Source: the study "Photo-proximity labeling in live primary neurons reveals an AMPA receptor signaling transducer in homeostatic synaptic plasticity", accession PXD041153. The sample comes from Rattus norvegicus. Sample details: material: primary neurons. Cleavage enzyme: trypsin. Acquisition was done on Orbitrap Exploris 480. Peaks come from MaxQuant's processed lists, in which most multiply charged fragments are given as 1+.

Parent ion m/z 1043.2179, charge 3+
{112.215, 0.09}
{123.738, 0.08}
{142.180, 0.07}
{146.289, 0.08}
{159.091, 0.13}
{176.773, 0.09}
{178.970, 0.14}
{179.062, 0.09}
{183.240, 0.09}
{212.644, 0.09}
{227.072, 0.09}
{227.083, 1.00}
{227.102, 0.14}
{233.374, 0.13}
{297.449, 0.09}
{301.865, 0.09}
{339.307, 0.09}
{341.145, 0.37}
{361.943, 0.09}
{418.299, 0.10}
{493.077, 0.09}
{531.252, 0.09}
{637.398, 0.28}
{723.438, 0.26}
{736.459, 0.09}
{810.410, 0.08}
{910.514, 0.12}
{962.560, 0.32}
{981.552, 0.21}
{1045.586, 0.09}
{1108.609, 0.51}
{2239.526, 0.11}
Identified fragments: y2 +WK[TMTpro] at 637.398; y3 +V at 736.459; y5 +PE at 962.560; b1 +[TMTpro]-L at 418.299; b4 +ASF at 723.438; b7 +WAQ at 1108.609; int. PQD at 341.145; immonium W at 159.091
Call: [TMTpro]-LASFWAQPQDAFSPEVSPEVWK[TMTpro]
ID confidence: 0.90
Mods: a TMTpro tag on the N-terminus and a TMTpro tag on K22 | Theoretical neutral mass: 3126.6312 Da | Precursor error: +0.2 ppm | Explained intensity: 38% | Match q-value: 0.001 | Protein match: Acylglycerol kinase, mitochondrial (Agk, D3Z9L0) | Taxon: Rattus norvegicus | Residues the ladder does not order: A2-F4, W5-Q7, P8-S17, P18-E19, W21-K22